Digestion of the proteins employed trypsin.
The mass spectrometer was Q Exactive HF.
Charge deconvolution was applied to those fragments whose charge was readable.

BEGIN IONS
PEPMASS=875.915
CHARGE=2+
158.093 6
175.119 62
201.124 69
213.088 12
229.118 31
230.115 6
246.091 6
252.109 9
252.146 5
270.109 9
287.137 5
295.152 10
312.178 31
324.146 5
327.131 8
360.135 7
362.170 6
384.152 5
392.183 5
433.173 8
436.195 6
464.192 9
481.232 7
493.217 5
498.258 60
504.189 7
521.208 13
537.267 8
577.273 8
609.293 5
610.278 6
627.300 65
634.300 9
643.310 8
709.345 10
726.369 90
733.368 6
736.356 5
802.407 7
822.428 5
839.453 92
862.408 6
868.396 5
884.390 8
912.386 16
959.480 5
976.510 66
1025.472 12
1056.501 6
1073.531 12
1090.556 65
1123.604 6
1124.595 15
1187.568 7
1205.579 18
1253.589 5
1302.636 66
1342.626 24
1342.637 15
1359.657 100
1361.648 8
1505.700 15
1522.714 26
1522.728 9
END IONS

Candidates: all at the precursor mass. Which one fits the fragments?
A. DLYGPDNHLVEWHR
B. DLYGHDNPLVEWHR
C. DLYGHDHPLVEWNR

The peptide is DLYGPDNHLVEWHR (A).

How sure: very strong
Interpreted peaks: 158.093 -> y1-17, 175.119 -> y1, 201.124 -> a2, 213.088 -> int. PD, 229.118 -> b2, 252.109 -> int. NH, 270.109 -> int. GPD, 295.152 -> y2-17, 312.178 -> y2, 324.146 -> int. WH, 327.131 -> int. PDN, 384.152 -> int. GPDN, 392.183 -> b3, 433.173 -> int. YGPD, 464.192 -> int. PDNH, 481.232 -> y3-17, 498.258 -> y3, 537.267 -> y8-17(2+), 577.273 -> int. PDNHL, 609.293 -> y4-18, 610.278 -> y4-17, 627.300 -> y4, 643.310 -> y10-17(2+), 709.345 -> y5-17, 726.369 -> y5, 822.428 -> y6-17, 839.453 -> y6, 884.390 -> a8, 912.386 -> b8, 959.480 -> y7-17, 976.510 -> y7, 1025.472 -> b9, 1073.531 -> y8-17, 1090.556 -> y8, 1187.568 -> y9-18, 1205.579 -> y9, 1253.589 -> b11, 1302.636 -> y10, 1342.626 -> y11-17, 1359.657 -> y11, 1505.700 -> y12-17, 1522.714 -> y12